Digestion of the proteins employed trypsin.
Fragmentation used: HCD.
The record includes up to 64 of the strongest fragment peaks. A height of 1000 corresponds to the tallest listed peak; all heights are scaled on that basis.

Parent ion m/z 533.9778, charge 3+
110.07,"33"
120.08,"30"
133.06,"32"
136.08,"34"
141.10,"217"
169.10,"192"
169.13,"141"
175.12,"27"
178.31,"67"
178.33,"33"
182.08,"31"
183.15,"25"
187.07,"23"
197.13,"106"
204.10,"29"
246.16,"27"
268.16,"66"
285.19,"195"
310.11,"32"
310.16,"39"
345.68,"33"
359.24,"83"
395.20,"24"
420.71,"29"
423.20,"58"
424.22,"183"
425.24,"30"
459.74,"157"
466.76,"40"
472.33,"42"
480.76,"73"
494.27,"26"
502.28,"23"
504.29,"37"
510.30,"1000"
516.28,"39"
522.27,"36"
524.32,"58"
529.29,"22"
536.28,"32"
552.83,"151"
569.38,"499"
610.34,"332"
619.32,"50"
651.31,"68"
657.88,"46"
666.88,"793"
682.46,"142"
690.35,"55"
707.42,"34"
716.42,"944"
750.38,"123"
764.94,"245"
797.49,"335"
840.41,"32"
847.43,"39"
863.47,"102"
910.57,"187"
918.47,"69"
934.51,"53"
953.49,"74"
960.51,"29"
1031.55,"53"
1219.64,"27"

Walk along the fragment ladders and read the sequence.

A precursor at m/z 533.9778 with charge 3+ means a neutral mass of 1598.912 Da.

We read the y series from the C-terminus, starting from water plus a proton (19.018):
y1 175.12: +156.10 = R
y2 246.16: +71.04 = A
y3 359.24: +113.08 = L/I
y4 472.33: +113.09 = L/I
y5 569.38: +97.05 = P
y6 682.46: +113.08 = L/I
y7 797.49: +115.03 = D
y8 910.57: +113.08 = L/I
Spacing between the final y ion and MH+: 689.35 = a gap, left open

b ions read from the N-terminal end; the starting point is a proton (1.007):
b2 169.10: +168.09 = a mass that would fit A + P
b3 268.16: +99.06 = V
b ion 690.35: +422.19 = a gap, left open
b ion 918.47: +228.12 = a mass that would fit D + L/I, or E + V
b ion 1031.55: +113.08 = L/I

That gives (168.09 Da)V(422.19 Da)LDLPLLAR; these steps do not settle the rest. Leu and Ile weigh the same, so both are written L.

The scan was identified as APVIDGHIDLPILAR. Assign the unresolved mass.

The gap of 168.09 is AP, calculated 168.090.
The gap of 422.19 is IDGH, calculated 422.191.
Its calculated mass is 1598.914 Da, and the precursor gives 1598.912.

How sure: 0.99
Peak identities:
mz,ion
110.07,imm(H)
141.10,a2
169.10,b2
169.13,int(PV-CO)
175.12,y1
197.13,int(PV)
246.16,y2
268.16,b3
285.19,y5²⁺
310.11,int(DGH)
345.68,b7²⁺
359.24,y3
423.20,int(IDGH)
425.24,int(PVID)
459.74,b9²⁺
472.33,y4
510.30,y14³⁺
516.28,b10²⁺
524.32,y9²⁺
552.83,y10²⁺
569.38,y5
610.34,y11²⁺
619.32,int(PVIDGH)
657.88,y12-H2O²⁺
666.88,y12²⁺
682.46,y6
690.35,b7
707.42,y13-H2O²⁺
716.42,y13²⁺
764.94,y14²⁺
797.49,y7
910.57,y8
918.47,b9
1031.55,b10